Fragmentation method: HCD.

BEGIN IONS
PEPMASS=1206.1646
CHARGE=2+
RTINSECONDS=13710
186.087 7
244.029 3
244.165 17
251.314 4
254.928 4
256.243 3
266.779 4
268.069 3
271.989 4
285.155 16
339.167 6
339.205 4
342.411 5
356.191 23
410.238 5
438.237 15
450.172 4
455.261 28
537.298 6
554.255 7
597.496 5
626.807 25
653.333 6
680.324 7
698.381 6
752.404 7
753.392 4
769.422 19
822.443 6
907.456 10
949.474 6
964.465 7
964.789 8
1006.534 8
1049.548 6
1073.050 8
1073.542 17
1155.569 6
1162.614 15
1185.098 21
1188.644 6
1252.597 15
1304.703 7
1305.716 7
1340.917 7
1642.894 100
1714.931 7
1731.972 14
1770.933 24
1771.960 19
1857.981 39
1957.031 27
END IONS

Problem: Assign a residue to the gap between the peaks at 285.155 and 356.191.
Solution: Delta = 71.036; match: alanine (A) (residue mass 71.037).

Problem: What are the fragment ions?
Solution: y6 = 680.324, y8 +AR = 907.456, y9 +V = 1006.534, y12 +GQL = 1304.703, y15 +PLQ = 1642.894, y17 +GA = 1770.933, y18 +S = 1857.981, y19 +V = 1957.031, b2 +AN = 186.087, b3 +V = 285.155, b4 +A = 356.191, b5 +V = 455.261, b8 +VSG = 698.381, b9 +A = 769.422, b18 = 1731.972, b4-NH3 = 339.167, b5-NH3 = 438.237, b6-NH3 = 537.298, b9-NH3 = 752.404, b18-NH3 = 1714.931, internal-PLQ = 339.205, internal-APLQ = 410.238, y12 M+1 = 1305.716

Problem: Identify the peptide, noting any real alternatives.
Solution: ANVAVVSGAPLQGQLVARPSSINY - secure, 98%

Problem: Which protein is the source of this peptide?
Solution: Syntenin-1 (SDCBP, O00560), residues 68 to 91.